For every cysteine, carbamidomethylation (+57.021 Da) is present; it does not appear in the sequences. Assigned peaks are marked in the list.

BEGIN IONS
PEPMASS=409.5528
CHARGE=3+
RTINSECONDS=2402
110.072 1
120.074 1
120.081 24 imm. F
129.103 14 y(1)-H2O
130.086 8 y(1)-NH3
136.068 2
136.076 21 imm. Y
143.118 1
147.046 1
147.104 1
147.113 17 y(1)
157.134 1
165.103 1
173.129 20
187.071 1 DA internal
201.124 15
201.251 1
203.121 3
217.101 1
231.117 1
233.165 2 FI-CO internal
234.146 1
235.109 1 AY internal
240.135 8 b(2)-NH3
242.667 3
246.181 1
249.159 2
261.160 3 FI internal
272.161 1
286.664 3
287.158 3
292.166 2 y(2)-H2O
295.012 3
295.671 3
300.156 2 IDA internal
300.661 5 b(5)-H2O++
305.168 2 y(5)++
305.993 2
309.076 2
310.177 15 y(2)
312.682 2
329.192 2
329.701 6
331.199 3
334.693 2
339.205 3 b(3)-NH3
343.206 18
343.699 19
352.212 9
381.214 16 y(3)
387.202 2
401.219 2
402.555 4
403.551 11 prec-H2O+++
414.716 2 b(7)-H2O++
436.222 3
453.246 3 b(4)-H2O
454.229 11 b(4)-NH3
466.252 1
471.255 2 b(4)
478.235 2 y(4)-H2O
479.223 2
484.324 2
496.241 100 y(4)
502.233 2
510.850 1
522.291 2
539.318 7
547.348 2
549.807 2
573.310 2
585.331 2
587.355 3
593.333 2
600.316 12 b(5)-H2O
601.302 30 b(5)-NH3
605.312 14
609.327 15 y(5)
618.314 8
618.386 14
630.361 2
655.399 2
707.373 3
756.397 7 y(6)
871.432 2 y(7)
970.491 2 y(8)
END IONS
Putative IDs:
1. QKVDFIDAYK [near certain]
PTMs: none; Molecular formula: C57H87N13O17; Monoisotopic mass: 1225.6343 Da; Cleavages seen: 8 of 9; Taxon: Homo sapiens; Precursor neutral mass: 1225.637 Da; Residues whose order the peaks leave open: Q1-K2

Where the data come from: The biological source of the sample is Homo sapiens. Protein digestion was performed with trypsin. Precursors were fragmented using HCD.